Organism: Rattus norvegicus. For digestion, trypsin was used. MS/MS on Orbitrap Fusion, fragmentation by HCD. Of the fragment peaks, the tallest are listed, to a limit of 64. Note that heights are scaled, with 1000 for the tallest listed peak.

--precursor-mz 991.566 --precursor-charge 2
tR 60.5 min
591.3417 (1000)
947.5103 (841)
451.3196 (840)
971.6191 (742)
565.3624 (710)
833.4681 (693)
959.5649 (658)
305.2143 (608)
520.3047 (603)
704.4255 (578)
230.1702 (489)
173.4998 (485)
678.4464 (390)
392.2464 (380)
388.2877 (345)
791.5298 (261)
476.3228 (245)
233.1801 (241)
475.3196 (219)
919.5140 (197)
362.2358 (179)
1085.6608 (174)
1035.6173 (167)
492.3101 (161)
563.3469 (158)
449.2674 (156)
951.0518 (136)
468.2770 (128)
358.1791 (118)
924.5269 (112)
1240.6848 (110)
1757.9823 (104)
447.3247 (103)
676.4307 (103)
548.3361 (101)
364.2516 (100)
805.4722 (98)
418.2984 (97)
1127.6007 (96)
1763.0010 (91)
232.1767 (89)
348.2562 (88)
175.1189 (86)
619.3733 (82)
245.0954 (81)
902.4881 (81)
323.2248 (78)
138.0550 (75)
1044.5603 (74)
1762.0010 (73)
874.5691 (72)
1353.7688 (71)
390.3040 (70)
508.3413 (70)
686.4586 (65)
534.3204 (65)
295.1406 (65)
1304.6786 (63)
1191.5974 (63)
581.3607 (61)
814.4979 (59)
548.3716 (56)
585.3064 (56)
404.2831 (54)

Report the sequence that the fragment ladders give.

The precursor has m/z 991.566 and charge 2+, which gives a neutral mass of 1981.117 Da.

Here is the y series, read from the C-terminus and starting from water plus a proton (19.018):
y1 451.3196: +432.3018 = K(+304.21)
y2 565.3624: +114.0428 = N
y3 678.4464: +113.0840 = L/I
y4 791.5298: +113.0834 = L/I
y6 1035.6173: +244.0875 = perhaps D + E, or M(+15.99) + P (order unknown)
Last y ion to MH+: 946.51 = a stretch of undetermined residues

b ions in order from the N-terminus, measured from a proton (1.007):
b1 392.2464: +391.2391 = S with the terminal +304.21
b2 449.2674: +57.0210 = G
b3 520.3047: +71.0373 = A
b4 591.3417: +71.0370 = A
b5 704.4255: +113.0838 = L/I
b6 833.4681: +129.0426 = E
b7 947.5103: +114.0422 = N
b8 1044.5603: +97.0500 = P
b9 1191.5974: +147.0371 = M(+15.99)
b10 1304.6786: +113.0812 = L/I
Last b ion to MH+ minus water: 659.44 = a stretch of undetermined residues

The matching sequence is [TMTpro]-SGAALENPM[Oxidation]LLNK[TMTpro], which has a calculated mass of 1981.116 Da. Telling L from I takes more than these masses.

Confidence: 0.99
Marked peaks: int. PM[Oxidation] 245.0954, cleaved tag 305.2143, int. PM[Oxidation]L 358.1791, a1 364.2516, b1 392.2464, b2 449.2674, y1 451.3196, a3 492.3101, b3 520.3047, y2-NH3 548.3361, a4 563.3469, y2 565.3624, int. PM[Oxidation]LLN 585.3064, b4 591.3417, a5 676.4307, y3 678.4464, b5 704.4255, y4 791.5298, a6 805.4722, b6 833.4681, y5-CH4SO 874.5691, a7 919.5140, b7 947.5103, precursor-CH4SO^2 959.5649, y6-CH4SO 971.6191, y6 1035.6173, b8 1044.5603, y7-CH4SO 1085.6608, b9-CH4SO 1127.6007, b9 1191.5974, b10-CH4SO 1240.6848, b10 1304.6786, b11-CH4SO 1353.7688